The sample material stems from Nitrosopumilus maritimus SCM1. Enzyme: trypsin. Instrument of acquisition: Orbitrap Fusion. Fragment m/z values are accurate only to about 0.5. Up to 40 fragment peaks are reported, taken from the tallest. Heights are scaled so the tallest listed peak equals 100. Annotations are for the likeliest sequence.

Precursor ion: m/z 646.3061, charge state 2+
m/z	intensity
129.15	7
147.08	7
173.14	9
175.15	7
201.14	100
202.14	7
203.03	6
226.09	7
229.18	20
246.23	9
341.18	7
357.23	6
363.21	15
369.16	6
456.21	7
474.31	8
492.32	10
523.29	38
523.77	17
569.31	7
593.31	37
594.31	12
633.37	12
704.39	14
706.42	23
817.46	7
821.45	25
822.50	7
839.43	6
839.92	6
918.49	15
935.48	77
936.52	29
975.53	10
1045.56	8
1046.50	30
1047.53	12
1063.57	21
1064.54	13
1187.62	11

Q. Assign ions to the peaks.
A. 129.15 y1-H2O, 147.08 y1, 201.14 a2, 229.18 b2, 357.23 b3, 363.21 y3, 474.31 y4-H2O, 492.32 y4, 523.29 y9-H2O(2+), 569.31 b5-NH3, 593.31 y5, 594.31 y5 M+1, 706.42 y6, 821.45 y7, 822.50 y7 M+1, 918.49 y8-NH3, 935.48 y8, 936.52 y8 M+1, 1045.56 y9-H2O, 1046.50 y9-NH3, 1047.53 y9-NH3 M+1, 1063.57 y9, 1064.54 y9 M+1

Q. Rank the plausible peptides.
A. DLQNDLTESEK
Chance of being right: 0.99

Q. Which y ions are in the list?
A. y1, y3, y4, y5, y6, y7, y8 and y9.

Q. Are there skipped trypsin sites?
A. No missed sites.

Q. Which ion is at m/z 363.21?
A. m/z 363.21 is identified as y3, representing the last 3 residues (SEK), charge 1+.